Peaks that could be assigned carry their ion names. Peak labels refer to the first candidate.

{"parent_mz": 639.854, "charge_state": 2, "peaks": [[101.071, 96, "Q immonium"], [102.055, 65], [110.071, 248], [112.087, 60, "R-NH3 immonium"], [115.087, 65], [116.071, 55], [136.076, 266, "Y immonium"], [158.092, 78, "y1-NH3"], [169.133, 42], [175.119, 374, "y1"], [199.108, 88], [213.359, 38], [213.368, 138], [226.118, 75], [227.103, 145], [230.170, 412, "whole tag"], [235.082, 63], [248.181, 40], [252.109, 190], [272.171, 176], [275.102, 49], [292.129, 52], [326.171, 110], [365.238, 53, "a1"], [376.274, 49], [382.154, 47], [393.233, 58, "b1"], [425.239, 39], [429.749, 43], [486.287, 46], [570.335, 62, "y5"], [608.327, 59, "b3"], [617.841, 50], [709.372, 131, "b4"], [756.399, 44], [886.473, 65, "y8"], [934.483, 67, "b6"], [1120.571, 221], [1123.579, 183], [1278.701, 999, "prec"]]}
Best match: [TMT6plex]-YSQTPQIGR
How sure: 0.98
PTMs: a TMT 6/10/11-plex tag on the N-terminus
Molecular formula: C53[13C]4H92N15[15N]O17
Source protein: Protein TANC2 (TANC2, Q9HCD6)
Position in protein: 1711-1719
Organism: Homo sapiens
Order taken from the database: S2-Q3, P5-Q6, I7-G8

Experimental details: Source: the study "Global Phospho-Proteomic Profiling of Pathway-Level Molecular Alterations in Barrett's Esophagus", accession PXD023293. The sample was prepared from Homo sapiens. Sample conditions: material: esophageal biopsy; multiplexed: Barrett's esophagus, paired adjacent normal and non-Barrett's control biopsies. Proteins were proteolysed with trypsin. Acquired on Q Exactive HF-X. Note that fragments of known charge are reported as if singly charged.